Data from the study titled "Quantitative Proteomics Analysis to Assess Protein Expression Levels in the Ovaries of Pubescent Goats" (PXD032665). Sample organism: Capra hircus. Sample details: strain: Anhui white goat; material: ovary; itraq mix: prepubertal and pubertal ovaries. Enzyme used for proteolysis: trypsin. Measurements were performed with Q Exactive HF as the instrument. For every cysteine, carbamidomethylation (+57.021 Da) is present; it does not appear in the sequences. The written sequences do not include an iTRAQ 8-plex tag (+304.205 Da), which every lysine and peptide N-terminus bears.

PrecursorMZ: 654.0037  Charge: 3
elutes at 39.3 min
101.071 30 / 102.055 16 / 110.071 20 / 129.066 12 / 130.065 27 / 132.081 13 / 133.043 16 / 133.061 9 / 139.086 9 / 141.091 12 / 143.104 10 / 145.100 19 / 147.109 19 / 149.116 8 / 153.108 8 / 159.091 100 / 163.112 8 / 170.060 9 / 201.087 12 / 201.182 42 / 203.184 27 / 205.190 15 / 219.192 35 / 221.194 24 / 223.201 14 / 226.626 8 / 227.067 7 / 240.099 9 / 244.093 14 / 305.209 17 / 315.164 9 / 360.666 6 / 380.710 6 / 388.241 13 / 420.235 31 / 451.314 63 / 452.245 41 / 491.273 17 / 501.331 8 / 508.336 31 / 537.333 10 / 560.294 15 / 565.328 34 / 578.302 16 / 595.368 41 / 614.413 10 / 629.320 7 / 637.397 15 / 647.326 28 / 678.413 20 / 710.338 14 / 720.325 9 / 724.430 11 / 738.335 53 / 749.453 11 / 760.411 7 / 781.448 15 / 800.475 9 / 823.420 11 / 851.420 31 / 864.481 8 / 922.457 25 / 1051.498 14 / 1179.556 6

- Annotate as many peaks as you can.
  159.09 = immonium W, 451.31 = y1, 738.34 = b4, 595.37 = y3, 851.42 = b5, 508.34 = y2, 420.24 = b1, 101.07 = immonium Q, 922.46 = b6, 491.27 = b2, 305.21 = cleaved tag, 102.06 = immonium E, 578.30 = b3, 133.04 = immonium C(cam), 781.45 = y4, 560.29 = b3-H2O, 710.34 = a4, 1051.50 = b7, 823.42 = a5, 720.33 = b4-H2O, 1179.56 = b8

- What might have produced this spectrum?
  DASCLAEQWSGK
Estimated confidence: 0.99

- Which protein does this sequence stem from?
  Protein canopy homolog 3 (CNPY3, A0A8C2S9Y1), residues 209 to 220.

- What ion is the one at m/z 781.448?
  m/z 781.448 represents y4, namely the last 4 residues (WSGK), charge 1+.

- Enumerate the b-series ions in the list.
  b1, b2, b3, b4, b5, b6, b7 and b8.

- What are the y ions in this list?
  y1, y2, y3 and y4.